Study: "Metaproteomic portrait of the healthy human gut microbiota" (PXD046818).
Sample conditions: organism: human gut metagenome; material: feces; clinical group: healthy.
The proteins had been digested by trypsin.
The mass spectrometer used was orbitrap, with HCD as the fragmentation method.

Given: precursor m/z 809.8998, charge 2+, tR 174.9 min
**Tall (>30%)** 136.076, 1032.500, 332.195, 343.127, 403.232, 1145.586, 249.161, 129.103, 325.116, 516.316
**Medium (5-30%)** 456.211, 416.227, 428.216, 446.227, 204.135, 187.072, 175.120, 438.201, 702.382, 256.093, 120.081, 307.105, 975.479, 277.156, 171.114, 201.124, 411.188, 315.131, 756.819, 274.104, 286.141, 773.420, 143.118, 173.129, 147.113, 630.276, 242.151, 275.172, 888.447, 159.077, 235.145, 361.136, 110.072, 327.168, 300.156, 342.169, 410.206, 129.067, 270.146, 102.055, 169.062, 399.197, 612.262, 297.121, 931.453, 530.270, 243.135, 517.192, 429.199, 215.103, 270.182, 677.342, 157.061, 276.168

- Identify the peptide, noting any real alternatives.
  - EGSSLLGSDAGELAGAGK (near certain)

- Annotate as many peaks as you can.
  a1: 102.055
int AG: 129.067
y1-H2O: 129.103
int LG-CO: 143.118
y1: 147.113
a2: 159.077
b2-H2O: 169.062
int LG: 171.114
int SL-CO: 173.129
b2: 187.072
int SL: 201.124
y2: 204.135
int LAG: 242.151
int EL: 243.135
b3-H2O: 256.093
b3: 274.104
y3: 275.172
int GEL: 300.156
y4: 332.195
b4-H2O: 343.127
b4: 361.136
y5: 403.232
b5-H2O: 456.211
y6: 516.316
y8: 702.382
y9: 773.420
y10: 888.447
y11: 975.479
y12: 1032.500
y13: 1145.586

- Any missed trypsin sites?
  No missed sites.

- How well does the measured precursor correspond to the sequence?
  theoretical_mz=809.8996; error=+0.3 ppm.